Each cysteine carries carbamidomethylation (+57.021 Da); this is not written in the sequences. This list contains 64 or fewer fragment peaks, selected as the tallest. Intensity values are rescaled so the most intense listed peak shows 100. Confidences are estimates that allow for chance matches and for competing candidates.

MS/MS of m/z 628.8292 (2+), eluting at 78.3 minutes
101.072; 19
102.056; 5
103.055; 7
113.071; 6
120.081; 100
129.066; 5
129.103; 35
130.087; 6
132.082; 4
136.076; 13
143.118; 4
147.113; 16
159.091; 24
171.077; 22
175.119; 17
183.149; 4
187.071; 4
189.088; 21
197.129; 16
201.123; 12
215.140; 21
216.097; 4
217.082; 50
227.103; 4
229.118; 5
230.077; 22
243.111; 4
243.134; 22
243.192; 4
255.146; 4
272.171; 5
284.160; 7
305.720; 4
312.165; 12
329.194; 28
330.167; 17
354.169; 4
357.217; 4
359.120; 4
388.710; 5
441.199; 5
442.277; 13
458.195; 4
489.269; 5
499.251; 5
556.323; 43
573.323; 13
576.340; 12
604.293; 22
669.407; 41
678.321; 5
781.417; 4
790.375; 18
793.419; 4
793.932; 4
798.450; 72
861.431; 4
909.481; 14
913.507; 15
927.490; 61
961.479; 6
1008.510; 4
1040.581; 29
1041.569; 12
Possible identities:
- TDLEELNLGPR (99%)
Mods: none
Calculated monoisotopic mass: 1255.6408 Da
Precursor mass error: +2.4 ppm
Matched intensity: 51%
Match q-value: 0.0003
Source protein: Arfaptin-1 (ARFIP1, P53367)
Species: Homo sapiens
Observed mass: 1255.644 Da
Order not shown by the fragments: T1-D2
Peaks accounted for:
- 102.056: imm(E)
- 175.119: y1
- 189.088: a2
- 201.123: internal DL-CO
- 215.140: internal LE-CO
- 217.082: b2
- 229.118: internal DL
- 243.134: internal LE
- 255.146: y2-NH3
- 272.171: y2
- 312.165: y3-NH3
- 329.194: y3
- 330.167: b3
- 441.199: b4-H2O
- 442.277: y4
- 556.323: y5
- 669.407: y6
- 781.417: y7-NH3
- 798.450: y7
- 909.481: y8-H2O
- 927.490: y8
- 1040.581: y9

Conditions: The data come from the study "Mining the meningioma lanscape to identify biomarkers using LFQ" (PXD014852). The sample originates from Homo sapiens. The digest was prepared with trypsin. The instrument was Q Exactive, and the fragmentation method was HCD.